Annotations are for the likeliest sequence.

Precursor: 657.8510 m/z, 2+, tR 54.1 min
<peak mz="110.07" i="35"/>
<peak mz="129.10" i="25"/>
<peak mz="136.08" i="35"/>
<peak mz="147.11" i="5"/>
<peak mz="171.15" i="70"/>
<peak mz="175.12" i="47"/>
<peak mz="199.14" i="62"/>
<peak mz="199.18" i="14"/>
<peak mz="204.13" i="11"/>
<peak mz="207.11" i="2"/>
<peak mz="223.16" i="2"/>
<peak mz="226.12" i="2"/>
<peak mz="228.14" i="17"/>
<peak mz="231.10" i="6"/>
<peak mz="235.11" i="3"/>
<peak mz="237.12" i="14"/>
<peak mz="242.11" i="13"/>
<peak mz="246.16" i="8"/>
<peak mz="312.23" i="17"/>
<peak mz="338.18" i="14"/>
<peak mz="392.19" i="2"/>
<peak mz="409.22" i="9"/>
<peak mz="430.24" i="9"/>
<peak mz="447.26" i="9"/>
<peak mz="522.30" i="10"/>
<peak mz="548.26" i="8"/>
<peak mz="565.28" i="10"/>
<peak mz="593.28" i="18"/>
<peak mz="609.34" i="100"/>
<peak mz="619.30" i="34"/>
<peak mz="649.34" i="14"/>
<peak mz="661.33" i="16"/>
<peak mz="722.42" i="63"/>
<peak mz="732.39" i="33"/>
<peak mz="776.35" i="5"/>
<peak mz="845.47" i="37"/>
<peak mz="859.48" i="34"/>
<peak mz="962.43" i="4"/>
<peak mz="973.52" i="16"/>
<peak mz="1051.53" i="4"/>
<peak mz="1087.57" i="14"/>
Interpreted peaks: 175.12 -> y1; 246.16 -> y2; 409.22 -> y3; 522.30 -> y4; 609.34 -> y5; 722.42 -> y6; 859.48 -> y7; 430.24 -> y7(2+); 973.52 -> y8; 1087.57 -> y9; 228.14 -> b3; 593.28 -> b6; 392.19 -> y3-17; 1051.53 -> b10-18; 565.28 -> a6; 649.34 -> parent-17(2+); 207.11 -> internal YA-28; 235.11 -> internal YA; 338.18 -> internal HIS; 110.07 -> imm H; 136.08 -> imm Y
Putative IDs:
#1 GGINNHISLYAR 99%
Chemical formula: C57H91N19O17 | Monoisotopic mass: 1313.6840 Da | Matched intensity: 55% | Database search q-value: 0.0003 | Measured neutral mass: 1313.687 Da | Order taken from the database: G1-I3

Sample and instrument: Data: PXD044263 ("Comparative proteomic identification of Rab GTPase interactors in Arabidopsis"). The sample originates from Arabidopsis thaliana. The peptides result from digestion with trypsin. Spectra from Q Exactive.